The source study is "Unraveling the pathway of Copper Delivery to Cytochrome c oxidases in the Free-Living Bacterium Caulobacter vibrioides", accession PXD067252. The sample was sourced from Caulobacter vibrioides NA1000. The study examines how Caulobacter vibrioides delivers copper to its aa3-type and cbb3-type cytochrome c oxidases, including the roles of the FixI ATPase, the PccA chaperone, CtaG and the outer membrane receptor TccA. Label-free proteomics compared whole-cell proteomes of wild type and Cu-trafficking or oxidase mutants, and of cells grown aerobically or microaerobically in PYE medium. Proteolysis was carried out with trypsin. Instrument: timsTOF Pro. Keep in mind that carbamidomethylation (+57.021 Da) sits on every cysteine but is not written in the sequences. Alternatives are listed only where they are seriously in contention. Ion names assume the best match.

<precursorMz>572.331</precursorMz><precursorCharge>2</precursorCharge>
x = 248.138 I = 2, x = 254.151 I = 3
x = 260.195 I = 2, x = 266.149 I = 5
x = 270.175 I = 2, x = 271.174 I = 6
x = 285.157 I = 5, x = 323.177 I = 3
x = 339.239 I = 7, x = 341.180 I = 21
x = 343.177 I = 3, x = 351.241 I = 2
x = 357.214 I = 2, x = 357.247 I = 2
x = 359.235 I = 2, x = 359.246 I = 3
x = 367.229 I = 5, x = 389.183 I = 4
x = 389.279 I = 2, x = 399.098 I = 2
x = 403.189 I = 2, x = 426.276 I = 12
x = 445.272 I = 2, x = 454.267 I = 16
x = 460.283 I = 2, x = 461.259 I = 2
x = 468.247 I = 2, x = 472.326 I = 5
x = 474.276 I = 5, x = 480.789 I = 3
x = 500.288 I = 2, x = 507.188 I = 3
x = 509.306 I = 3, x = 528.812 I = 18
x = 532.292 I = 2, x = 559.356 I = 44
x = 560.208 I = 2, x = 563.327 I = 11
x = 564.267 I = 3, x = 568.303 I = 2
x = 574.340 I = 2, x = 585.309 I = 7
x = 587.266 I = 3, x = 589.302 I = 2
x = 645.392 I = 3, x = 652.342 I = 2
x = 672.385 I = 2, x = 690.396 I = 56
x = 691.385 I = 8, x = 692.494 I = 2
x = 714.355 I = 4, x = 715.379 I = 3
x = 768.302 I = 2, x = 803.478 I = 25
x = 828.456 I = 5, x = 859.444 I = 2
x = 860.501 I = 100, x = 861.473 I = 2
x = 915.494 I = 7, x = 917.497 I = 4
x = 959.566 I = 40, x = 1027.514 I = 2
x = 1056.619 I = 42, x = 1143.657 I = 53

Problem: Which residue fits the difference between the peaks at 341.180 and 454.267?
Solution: The difference is 113.087, which corresponds to leucine or isoleucine (L/I), residue mass 113.084.

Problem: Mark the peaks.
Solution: PVG internal at 254.151 | b3-H2O at 266.149 | y2-NH3 at 271.174 | b4-H2O at 323.177 | b4 at 341.180 | y3 at 359.235 | GLMS internal at 389.183 | b5 at 454.267 | y4 at 472.326 | y10²⁺ at 528.812 | y5 at 559.356 | parent-H2O²⁺ at 563.327 | b6 at 585.309 | y6-H2O at 672.385 | y6 at 690.396 | y7 at 803.478 | y8 at 860.501 | y9 at 959.566 | y10 at 1056.619 | parent at 1143.657

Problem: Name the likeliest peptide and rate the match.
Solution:
#1 SPVGLMSLAIR | 0.99

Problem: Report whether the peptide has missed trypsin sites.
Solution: Missed sites: 0.

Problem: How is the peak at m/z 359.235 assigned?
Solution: At m/z 359.235: y3, corresponding to the last 3 residues (AIR), charge 1+.